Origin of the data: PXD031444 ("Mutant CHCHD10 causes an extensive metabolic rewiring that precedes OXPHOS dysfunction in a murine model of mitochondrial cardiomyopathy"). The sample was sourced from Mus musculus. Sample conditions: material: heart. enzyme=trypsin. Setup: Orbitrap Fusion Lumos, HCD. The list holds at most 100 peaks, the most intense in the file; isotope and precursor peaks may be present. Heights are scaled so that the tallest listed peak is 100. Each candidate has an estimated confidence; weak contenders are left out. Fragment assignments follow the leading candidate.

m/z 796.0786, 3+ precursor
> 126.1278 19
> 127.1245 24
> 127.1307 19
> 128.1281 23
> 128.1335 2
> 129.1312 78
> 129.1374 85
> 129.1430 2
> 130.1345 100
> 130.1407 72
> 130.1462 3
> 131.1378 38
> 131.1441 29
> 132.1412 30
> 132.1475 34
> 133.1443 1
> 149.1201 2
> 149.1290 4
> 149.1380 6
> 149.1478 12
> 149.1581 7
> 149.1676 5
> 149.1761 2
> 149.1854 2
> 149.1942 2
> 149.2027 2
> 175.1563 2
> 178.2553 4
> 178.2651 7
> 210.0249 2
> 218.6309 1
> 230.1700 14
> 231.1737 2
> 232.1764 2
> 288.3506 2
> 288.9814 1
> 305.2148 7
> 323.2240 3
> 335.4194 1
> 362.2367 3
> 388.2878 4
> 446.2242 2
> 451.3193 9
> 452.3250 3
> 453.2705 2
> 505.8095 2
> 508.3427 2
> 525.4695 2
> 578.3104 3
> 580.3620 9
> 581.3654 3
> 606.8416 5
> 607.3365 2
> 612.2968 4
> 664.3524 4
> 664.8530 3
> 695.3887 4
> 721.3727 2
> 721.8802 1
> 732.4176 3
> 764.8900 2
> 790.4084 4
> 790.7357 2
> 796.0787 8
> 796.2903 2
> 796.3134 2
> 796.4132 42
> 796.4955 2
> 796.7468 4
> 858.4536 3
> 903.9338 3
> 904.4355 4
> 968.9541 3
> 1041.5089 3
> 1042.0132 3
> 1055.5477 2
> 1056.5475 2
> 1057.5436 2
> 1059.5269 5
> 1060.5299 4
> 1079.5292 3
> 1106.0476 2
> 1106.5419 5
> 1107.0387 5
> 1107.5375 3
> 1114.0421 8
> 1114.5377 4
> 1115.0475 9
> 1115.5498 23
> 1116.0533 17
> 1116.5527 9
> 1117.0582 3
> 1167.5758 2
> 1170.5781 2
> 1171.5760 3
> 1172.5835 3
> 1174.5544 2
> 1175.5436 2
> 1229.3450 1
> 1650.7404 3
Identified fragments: 126.1278 (tag reporter), 127.1245 (tag reporter), 127.1307 (tag reporter), 128.1281 (tag reporter), 128.1335 (tag reporter), 129.1312 (tag reporter), 129.1374 (tag reporter), 129.1430 (tag reporter), 130.1345 (tag reporter), 130.1407 (tag reporter), 130.1462 (tag reporter), 131.1378 (tag reporter), 131.1441 (tag reporter), 132.1412 (tag reporter), 132.1475 (tag reporter), 133.1443 (tag reporter), 305.2148 (intact tag), 362.2367 (b1), 451.3193 (y1), 452.3250 (y1 M+1), 505.8095 (b4²⁺), 578.3104 (b3), 580.3620 (y2), 581.3654 (y2 M+1), 606.8416 (b6²⁺), 664.3524 (b7²⁺), 664.8530 (b7²⁺ M+1), 695.3887 (y3), 721.3727 (b8²⁺), 721.8802 (b8²⁺ M+1), 764.8900 (b9²⁺), 790.4084 (precursor-NH3³⁺), 790.7357 (precursor-NH3³⁺ M+1), 796.0787 (precursor³⁺), 858.4536 (y4), 903.9338 (b11²⁺), 904.4355 (b11²⁺ M+1), 1041.5089 (y6-H2O), 1059.5269 (y6), 1060.5299 (y6 M+1), 1174.5544 (y7)
Proposed peptide: [TMTpro]-GSEK[TMTpro]SDDNSYDEK[TMTpro], 0.99
Intensity explained: 71%
From protein: Serine--tRNA ligase, cytoplasmic (Sars1, P26638)
Protein positions: 254-266
Measured neutral mass: 2385.214 Da
Order taken from the database: S2-E3, S5-D6